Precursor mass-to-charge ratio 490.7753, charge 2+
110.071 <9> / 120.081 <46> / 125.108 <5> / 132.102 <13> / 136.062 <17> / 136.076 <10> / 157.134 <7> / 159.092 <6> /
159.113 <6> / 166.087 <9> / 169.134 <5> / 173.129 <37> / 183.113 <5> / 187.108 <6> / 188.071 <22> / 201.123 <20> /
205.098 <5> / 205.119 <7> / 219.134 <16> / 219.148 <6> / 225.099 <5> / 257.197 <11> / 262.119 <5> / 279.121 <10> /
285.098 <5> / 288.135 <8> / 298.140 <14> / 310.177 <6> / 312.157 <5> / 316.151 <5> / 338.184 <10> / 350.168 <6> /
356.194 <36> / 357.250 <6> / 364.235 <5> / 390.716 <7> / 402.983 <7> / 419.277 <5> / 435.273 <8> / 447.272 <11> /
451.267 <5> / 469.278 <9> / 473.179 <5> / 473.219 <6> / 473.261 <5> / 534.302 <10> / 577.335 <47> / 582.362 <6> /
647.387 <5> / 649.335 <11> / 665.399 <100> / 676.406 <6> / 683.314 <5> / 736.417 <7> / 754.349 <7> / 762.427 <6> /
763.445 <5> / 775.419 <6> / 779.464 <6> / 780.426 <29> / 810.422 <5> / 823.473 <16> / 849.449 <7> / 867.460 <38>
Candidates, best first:
  LSDPVHLTV, 0.99
Chemical formula: C44H73N11O14 | Error: +2.2 ppm | Backbone bonds with an ion: 6 of 8 | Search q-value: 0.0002 | Measured neutral mass: 979.536 Da | Order not shown by the fragments: P4-V5, T8-V9
Identified fragments:
| m/z | ion |
|---|---|
| 219.134 | y2 +TV |
| 469.278 | y4 +HL |
| 665.399 | y6 +PV |
| 780.426 | y7 +D |
| 390.716 | y7 2+ |
| 867.460 | y8 +S |
| 201.123 | b2 +LS |
| 316.151 | b3 +D |
| 649.335 | b6 +PVH |
| 451.267 | y4-H2O |
| 647.387 | y6-H2O |
| 849.449 | y8-H2O |
| 183.113 | b2-H2O |
| 298.140 | b3-H2O |
| 173.129 | a2 |
| 312.157 | internal-DPV |
| 447.272 | internal-PVHL |
| 110.071 | immonium H |

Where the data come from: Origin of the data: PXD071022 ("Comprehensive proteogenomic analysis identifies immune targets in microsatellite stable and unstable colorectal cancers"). The sample was sourced from Homo sapiens. Sample details: material: primary tumor tissue (colon); clinical group: gastrointestinal stromal tumor; extract: HLA class I peptides (W6/32 immunoprecipitation). No protease digestion was performed before the peptides were measured. Recorded on Orbitrap Ascend.